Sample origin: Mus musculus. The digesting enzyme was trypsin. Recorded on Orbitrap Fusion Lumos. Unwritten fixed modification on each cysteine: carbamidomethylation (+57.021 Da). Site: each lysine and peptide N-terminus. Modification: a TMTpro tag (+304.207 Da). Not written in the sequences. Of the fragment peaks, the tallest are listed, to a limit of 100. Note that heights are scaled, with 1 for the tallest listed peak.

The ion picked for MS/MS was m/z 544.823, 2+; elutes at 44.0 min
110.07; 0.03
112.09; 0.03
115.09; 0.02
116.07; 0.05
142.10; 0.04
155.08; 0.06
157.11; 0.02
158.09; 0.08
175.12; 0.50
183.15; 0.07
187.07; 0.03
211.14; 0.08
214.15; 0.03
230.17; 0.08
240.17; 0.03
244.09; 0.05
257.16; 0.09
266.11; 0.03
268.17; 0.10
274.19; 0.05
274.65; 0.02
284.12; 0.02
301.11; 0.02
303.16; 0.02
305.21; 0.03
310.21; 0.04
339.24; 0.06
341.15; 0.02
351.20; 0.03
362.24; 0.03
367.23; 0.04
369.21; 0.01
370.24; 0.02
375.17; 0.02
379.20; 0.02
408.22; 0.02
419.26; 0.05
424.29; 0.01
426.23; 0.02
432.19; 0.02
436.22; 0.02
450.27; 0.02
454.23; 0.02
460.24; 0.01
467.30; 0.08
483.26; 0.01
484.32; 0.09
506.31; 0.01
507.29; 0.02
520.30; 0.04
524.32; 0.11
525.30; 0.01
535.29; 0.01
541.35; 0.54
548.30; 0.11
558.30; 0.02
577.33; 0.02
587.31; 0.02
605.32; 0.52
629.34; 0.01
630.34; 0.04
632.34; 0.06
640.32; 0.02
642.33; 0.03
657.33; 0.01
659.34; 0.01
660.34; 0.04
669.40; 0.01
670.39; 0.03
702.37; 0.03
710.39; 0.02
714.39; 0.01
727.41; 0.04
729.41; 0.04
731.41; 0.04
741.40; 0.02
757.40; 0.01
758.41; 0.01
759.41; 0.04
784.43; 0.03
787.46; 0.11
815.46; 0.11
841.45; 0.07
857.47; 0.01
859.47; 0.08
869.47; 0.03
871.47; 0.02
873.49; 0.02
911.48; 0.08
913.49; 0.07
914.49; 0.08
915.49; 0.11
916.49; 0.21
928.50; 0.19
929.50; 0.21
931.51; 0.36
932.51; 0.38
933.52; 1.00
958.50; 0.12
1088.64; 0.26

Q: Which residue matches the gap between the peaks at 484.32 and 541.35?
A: The residue mass of glycine (G) is 57.02, which matches the gap of 57.03.

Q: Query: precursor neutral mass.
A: By the relation M = (m/z − 1.00728) × 2, M is 1087.631 Da.

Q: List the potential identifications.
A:
  GGEGPLVR (very strong, 99%)

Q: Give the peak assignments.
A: y1 at 175.12; y2 at 274.19; y4 at 484.32; y5 at 541.35; y6 at 670.39; y7 at 727.41; b1 at 362.24; b2 at 419.26; b3 at 548.30; b4 at 605.32; b5 at 702.37; b6 at 815.46; y1-H2O at 157.11; y1-NH3 at 158.09; y2-NH3 at 257.16; y3-NH3 at 370.24; y4-NH3 at 467.30; y5-NH3 at 524.32; y7-NH3 at 710.39; b4-H2O at 587.31; a3 at 520.30; a4 at 577.33; a6 at 787.46; prec at 1088.64; int(GEG) at 244.09; int(EGP-H2O) at 266.11; int(GPL) at 268.17; int(EGP) at 284.12; int(PLV) at 310.21; int(GEGP) at 341.15; int(GPLV) at 367.23; imm. R-NH3 at 112.09; whole tag at 305.21

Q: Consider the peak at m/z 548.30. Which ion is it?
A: m/z 548.30 is due to b3, that is, the first 3 residues (GGE), charge 1+.